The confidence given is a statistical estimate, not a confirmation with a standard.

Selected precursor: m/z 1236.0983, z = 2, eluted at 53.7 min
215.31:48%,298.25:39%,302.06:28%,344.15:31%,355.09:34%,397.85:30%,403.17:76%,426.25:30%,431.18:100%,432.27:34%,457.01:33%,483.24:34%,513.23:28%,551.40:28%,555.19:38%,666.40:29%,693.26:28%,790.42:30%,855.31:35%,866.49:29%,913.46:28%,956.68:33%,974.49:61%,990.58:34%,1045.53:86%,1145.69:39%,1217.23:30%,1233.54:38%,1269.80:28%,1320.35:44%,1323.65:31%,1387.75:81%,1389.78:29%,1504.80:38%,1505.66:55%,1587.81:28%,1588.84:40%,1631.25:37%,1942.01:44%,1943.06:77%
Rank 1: DADEVPAWAEGWVALAVQEGVMK (good)
Modified residues: none; Elemental formula: C111H167N27O35S; Calculated mass: 2470.1839 Da; Precursor mass error: -0.7 ppm; Explained intensity: 38%; Protein match: SLH domain-containing protein (Ccel_3398, B8I1Q1); Species: Ruminiclostridium cellulolyticum; Termini: one end was not made by the enzyme
Matched peaks:
  790.42 y7
  974.49 y9
  1045.53 y10
  1387.75 y13
  1587.81 y15
  1942.01 y18
  302.06 b3
  431.18 b4
  513.23 b5-17
  866.49 b8-18
  403.17 a4
  432.27 b4 iso1

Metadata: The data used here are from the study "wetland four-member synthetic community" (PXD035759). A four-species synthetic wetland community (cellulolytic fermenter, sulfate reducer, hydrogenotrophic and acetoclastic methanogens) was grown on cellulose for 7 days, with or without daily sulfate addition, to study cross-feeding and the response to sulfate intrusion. Sample conditions: organism: Ruminiclostridium cellulolyticum + Desulfovibrio vulgaris + Methanospirillum hungatei + Methanosaeta concilii; strain: H10 + Hildenborough + JF-1 + GP6; material: cells (quad-culture cell pellet); medium: modified VM medium with 10 g/L cellulose. Cleaved with trypsin. The measurements used LTQ Orbitrap Elite as the mass spectrometer and HCD for fragmentation. Fragment m/z values are accurate only to about 0.5.